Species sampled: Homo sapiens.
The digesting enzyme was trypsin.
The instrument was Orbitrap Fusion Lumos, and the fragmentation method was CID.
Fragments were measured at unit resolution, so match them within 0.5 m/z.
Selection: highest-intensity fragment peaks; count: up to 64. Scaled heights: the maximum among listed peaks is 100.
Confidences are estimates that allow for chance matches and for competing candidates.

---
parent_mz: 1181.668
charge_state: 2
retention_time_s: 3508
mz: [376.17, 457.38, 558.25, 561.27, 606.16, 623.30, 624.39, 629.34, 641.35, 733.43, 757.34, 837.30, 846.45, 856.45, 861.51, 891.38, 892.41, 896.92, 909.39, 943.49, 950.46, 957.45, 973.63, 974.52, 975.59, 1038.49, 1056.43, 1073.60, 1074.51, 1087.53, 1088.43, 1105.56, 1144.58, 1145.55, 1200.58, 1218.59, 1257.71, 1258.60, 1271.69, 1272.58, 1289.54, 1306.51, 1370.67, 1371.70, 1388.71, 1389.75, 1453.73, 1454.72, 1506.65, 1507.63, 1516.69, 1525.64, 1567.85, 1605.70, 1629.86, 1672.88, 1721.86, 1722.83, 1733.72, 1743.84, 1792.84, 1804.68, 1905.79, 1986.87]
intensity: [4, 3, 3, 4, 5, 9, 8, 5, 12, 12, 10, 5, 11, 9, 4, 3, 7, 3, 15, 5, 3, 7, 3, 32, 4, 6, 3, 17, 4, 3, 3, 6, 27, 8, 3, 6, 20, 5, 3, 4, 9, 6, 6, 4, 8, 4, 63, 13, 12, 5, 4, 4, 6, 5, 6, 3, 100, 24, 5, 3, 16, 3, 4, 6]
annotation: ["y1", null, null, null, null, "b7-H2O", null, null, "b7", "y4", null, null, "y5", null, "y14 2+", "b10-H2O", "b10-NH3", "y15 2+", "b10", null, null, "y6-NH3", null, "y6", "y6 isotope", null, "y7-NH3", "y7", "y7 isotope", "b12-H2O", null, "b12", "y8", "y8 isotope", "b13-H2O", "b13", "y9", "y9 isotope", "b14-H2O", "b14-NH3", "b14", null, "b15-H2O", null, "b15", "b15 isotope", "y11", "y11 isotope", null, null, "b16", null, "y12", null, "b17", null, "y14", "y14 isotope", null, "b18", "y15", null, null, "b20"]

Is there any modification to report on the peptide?
Yes, this peptide has a TMT 6/10/11-plex tag on K21.

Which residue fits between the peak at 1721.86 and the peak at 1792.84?
Observed difference: 70.98. Matching residue: alanine (A). Residue mass: 71.04.

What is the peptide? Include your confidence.
LGGLTQAPGNPVLAVQINQDK[TMT6plex]
ID confidence: 99%

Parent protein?
Splicing factor U2AF 65 kDa subunit (U2AF2, P26368), residues 175 to 195.

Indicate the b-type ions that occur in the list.
b7, b10, b12, b13, b14, b15, b16, b17, b18 and b20.